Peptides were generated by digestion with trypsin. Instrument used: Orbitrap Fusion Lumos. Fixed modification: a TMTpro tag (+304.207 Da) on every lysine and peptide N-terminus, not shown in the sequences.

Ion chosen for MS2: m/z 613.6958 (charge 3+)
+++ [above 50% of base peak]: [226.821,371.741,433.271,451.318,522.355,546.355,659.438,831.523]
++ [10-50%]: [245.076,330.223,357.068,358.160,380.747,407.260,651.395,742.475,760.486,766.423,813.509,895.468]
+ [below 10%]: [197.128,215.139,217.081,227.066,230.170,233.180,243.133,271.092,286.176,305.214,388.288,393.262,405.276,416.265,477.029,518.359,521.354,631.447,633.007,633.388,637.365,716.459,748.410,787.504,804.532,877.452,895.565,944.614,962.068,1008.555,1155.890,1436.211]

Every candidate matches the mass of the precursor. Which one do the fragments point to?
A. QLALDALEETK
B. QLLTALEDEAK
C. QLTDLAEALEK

Option: B; peptide: QLLTALEDEAK. b and y ions with a match: 3 for A, 12 for B and 3 for C.

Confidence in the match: very strong
Fragment assignments: 451.318 y1 | 522.355 y2 | 651.395 y3 | 766.423 y4 | 895.468 y5 | 1008.555 y6 | 433.271 b1 | 546.355 b2 | 659.438 b3 | 760.486 b4 | 831.523 b5 | 944.614 b6 | 633.388 y3-H2O | 748.410 y4-H2O | 877.452 y5-H2O | 742.475 b4-H2O | 813.509 b5-H2O | 405.276 a1 | 518.359 a2 | 631.447 a3 | 197.128 int. LT-H2O | 215.139 int. LT | 217.081 int. ED-CO | 227.066 int. ED-H2O | 243.133 int. LE | 245.076 int. ED | 286.176 int. LTA | 358.160 int. LED | 305.214 tag ion